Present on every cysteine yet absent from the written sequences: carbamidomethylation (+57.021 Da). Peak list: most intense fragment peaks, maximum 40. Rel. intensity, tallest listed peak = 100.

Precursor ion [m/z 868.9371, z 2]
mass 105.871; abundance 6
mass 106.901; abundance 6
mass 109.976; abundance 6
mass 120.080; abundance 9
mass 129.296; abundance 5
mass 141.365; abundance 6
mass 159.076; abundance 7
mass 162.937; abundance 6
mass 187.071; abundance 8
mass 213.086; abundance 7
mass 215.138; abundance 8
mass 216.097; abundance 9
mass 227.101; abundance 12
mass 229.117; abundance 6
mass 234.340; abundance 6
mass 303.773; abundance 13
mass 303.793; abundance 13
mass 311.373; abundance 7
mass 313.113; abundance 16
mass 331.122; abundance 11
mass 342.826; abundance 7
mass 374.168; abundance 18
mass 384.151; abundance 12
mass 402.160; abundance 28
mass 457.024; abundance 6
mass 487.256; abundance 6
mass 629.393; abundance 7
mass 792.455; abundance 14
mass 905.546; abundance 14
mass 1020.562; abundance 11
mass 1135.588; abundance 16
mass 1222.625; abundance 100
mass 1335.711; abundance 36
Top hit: DASGAISDDLYEIVLR
Confidence: 99%
Modified residues: none | Precursor error: -1.8 ppm | Bond coverage: 9 of 15 | Stretches of unproven order: D1-A2, S3-G4, E12-R16
Marked peaks:
mass 105.871; abundance 6; id n/a
mass 106.901; abundance 6; id n/a
mass 109.976; abundance 6; id n/a
mass 120.080; abundance 9; id n/a
mass 129.296; abundance 5; id n/a
mass 141.365; abundance 6; id n/a
mass 159.076; abundance 7; id a2
mass 162.937; abundance 6; id n/a
mass 187.071; abundance 8; id b2
mass 213.086; abundance 7; id n/a
mass 215.138; abundance 8; id n/a
mass 216.097; abundance 9; id int ASG
mass 227.101; abundance 12; id n/a
mass 229.117; abundance 6; id int DL
mass 234.340; abundance 6; id n/a
mass 303.773; abundance 13; id n/a
mass 303.793; abundance 13; id n/a
mass 311.373; abundance 7; id n/a
mass 313.113; abundance 16; id b4-18
mass 331.122; abundance 11; id b4
mass 342.826; abundance 7; id n/a
mass 374.168; abundance 18; id a5
mass 384.151; abundance 12; id b5-18
mass 402.160; abundance 28; id b5
mass 457.024; abundance 6; id n/a
mass 487.256; abundance 6; id n/a
mass 629.393; abundance 7; id y5
mass 792.455; abundance 14; id y6
mass 905.546; abundance 14; id y7
mass 1020.562; abundance 11; id y8
mass 1135.588; abundance 16; id y9
mass 1222.625; abundance 100; id y10
mass 1335.711; abundance 36; id y11

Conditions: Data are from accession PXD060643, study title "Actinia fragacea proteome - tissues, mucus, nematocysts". The sample originates from Actinia fragacea. Conditions of this sample: extract: SDT buffer protein extract, trypsin digest. The protein sample was treated with trypsin for digestion. The peptide ions were fragmented by HCD; the mass spectrometer was Q Exactive HF.